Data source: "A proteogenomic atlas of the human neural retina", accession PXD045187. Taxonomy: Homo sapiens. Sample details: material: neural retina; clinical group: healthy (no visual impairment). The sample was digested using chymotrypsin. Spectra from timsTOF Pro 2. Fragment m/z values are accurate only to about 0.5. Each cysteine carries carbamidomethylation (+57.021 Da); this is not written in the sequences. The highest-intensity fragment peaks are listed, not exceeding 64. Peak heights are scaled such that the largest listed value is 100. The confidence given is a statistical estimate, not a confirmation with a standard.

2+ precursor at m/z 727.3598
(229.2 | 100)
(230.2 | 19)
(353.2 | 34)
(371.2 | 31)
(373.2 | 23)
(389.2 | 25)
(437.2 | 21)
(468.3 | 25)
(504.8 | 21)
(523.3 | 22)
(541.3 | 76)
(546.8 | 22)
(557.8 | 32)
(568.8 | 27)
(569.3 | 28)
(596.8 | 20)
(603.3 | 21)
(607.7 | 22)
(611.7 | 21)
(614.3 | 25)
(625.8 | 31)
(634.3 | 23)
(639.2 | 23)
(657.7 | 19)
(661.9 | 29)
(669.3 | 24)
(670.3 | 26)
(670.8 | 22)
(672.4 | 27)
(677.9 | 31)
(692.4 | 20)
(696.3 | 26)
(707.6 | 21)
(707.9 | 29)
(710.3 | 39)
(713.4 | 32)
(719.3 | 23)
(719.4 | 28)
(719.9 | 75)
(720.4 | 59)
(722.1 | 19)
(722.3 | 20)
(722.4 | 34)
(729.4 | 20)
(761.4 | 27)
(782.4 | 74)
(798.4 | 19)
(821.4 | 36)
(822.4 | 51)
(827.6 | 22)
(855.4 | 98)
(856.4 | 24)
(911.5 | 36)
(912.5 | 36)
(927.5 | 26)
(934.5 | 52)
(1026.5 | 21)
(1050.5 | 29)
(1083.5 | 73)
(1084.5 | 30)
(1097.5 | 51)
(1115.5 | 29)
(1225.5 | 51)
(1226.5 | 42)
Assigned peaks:
229.2,y2+
672.4,y6+
1083.5,y10+
371.2,b3+
468.3,b4+
669.3,b6+
782.4,b7+
911.5,b8+
1097.5,b10+
1225.5,b11+
353.2,b3-H2O+
1084.5,y10+ M+1
1226.5,b11+ M+1
Candidates:
* ELQPSNLEADQPL (prob. 0.98)
Monoisotopic mass: 1452.7096 Da
Precursor mass error: -3.2 ppm
Protein match: BAG family molecular chaperone regulator 3 (BAG3, O95817)
Protein positions: 509-521
Residues the ladder does not order: E1-Q3, S5-N6, A9-D10, P12-L13